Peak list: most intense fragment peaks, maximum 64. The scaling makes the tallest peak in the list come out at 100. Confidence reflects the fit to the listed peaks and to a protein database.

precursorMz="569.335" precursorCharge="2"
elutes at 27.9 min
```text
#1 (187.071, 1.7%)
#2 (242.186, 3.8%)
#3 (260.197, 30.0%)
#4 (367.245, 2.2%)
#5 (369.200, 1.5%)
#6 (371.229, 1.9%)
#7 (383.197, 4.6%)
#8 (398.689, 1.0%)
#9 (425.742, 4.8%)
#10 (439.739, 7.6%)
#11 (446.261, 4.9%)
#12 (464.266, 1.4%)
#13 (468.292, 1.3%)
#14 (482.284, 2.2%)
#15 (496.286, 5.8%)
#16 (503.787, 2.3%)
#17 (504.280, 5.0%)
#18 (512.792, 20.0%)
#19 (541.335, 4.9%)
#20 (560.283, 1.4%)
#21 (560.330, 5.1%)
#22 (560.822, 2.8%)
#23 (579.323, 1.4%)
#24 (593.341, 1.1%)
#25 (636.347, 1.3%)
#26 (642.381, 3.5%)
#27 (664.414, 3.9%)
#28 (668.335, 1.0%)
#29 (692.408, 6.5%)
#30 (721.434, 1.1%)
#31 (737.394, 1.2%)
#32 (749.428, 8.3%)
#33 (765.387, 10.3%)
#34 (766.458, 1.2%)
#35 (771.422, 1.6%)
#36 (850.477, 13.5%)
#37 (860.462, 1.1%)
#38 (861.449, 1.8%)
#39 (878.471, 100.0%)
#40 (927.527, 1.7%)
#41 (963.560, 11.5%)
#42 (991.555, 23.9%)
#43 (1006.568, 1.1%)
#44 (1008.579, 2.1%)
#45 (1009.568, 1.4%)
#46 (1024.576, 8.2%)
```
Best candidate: KLEDVVHGLK (unlikely)
Observed mass: 1136.655 Da
Peaks accounted for: 242.186 [b(2)], 260.197 [y(2)], 371.229 [b(3)], 439.739 [b(8)(2+)], 496.286 [b(9)(2+)], 560.330 [precursor-H2O(2+)], 560.822 [precursor-NH3(2+)], 749.428 [y(7)-H2O], 850.477 [a(8)], 860.462 [b(8)-H2O], 861.449 [b(8)-NH3], 878.471 [b(8)], 963.560 [a(9)], 991.555 [b(9)], 1009.568 [y(9)]

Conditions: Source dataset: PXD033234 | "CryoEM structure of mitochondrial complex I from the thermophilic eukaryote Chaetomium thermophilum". The biological source of the sample is Thermochaetoides thermophila. Sample conditions: material: purified mitochondrial complex I. Peptides were generated by digestion with trypsin. These are HCD spectra acquired on Orbitrap Fusion Lumos.